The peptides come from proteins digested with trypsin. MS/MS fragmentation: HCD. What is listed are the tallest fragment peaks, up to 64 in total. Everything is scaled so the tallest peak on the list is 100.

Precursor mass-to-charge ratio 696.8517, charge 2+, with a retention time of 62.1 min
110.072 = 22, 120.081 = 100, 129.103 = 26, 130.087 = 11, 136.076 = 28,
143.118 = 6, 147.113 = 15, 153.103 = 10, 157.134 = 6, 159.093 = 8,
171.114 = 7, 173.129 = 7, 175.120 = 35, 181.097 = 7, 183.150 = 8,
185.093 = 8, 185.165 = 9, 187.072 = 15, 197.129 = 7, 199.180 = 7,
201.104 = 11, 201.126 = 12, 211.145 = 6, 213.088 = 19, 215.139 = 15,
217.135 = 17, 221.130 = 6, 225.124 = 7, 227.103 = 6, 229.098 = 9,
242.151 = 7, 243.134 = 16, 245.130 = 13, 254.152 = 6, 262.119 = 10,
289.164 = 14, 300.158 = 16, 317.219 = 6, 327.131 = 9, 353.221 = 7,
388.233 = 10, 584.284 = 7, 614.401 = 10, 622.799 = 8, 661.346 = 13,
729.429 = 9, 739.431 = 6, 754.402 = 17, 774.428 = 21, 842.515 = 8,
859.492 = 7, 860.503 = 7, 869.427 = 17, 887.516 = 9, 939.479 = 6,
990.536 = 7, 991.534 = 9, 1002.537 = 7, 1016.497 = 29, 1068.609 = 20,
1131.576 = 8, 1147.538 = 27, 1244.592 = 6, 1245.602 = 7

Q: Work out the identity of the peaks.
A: 120.081 (imm F), 159.093 (imm W), 175.120 (y1), 262.119 (b2), 289.164 (y2), 661.346 (y5), 774.428 (y6), 887.516 (y7), 1002.537 (y8), 1131.576 (y9), 1245.602 (y10)

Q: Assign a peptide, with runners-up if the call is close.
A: FNEDILSVWNR (confident)

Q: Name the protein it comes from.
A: Eukaryotic translation initiation factor NCBP (NCBP, A3RCV9), residues 173 to 183 (shared; other genes: 3).

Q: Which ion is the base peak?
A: m/z 120.081, ion imm F, the immonium ion of phenylalanine.

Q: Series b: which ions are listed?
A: b2.